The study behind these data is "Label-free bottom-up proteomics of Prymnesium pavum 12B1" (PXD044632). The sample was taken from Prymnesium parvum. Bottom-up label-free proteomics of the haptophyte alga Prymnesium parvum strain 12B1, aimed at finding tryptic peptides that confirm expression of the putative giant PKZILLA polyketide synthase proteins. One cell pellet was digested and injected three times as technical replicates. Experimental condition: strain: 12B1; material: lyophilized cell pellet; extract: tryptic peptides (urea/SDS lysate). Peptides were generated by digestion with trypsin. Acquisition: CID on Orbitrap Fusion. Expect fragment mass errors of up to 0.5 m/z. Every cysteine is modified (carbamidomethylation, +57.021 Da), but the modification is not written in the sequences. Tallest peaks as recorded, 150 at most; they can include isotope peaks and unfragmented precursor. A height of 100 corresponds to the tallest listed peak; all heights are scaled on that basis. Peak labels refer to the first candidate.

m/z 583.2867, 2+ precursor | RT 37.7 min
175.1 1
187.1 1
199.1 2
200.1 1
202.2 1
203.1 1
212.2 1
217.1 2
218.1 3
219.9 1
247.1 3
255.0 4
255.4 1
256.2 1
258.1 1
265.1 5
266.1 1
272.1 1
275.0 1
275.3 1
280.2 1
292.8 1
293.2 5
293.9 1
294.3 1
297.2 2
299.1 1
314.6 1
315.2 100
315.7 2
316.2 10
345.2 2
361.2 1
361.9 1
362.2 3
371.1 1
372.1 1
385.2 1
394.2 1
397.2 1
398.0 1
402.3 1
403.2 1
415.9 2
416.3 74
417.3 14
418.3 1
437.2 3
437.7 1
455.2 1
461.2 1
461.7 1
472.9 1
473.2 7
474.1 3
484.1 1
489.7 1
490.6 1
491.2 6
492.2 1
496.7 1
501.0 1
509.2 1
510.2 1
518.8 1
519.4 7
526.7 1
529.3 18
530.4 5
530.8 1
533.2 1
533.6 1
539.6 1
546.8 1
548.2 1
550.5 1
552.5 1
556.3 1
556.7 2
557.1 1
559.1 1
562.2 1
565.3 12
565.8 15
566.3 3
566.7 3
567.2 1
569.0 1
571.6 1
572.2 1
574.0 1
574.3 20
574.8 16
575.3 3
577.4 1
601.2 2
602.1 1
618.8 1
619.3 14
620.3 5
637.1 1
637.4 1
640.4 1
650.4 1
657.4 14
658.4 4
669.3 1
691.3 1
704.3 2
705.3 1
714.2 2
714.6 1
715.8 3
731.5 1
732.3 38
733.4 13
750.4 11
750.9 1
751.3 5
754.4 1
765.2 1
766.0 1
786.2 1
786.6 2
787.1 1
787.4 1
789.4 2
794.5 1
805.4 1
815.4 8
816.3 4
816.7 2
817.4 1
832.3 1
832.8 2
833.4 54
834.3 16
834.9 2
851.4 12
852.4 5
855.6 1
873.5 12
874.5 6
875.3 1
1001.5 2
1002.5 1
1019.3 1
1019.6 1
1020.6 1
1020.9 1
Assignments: 218.1 = y2+ +AK, 315.2 = y3+ +P, 416.3 = y4+ +T, 529.3 = y5+ +L, 657.4 = y6+ +Q, 786.6 = y7+ +E, 873.5 = y8+ +S, 437.2 = y8++, 293.2 = b2+ +EY, 750.4 = b6+, 851.4 = b7+ +T, 362.2 = b3-H2O+, 491.2 = b4-H2O+, 619.3 = b5-H2O+, 732.3 = b6-H2O+, 833.4 = b7-H2O+, 1001.5 = b9-H2O+, 574.3 = p-H2O++, 417.3 = y4+ isotope, 492.2 = b4-H2O+ isotope, 530.4 = y5+ isotope, 658.4 = y6+ isotope, 852.4 = b7+ isotope, 874.5 = y8+ isotope
Putative peptide: EYSEQLTPAK (secure, 99%)
Modified residues: none; Molecular formula: C51H80N12O19; Precursor mass error: -6.4 ppm; Share of listed intensity explained: 64%; Cleavages seen: 7 of 9; Protein's organism: Prymnesium parvum; Neutral mass: 1164.559 Da; Order not fixed by the main ion series: E1-Y2, A9-K10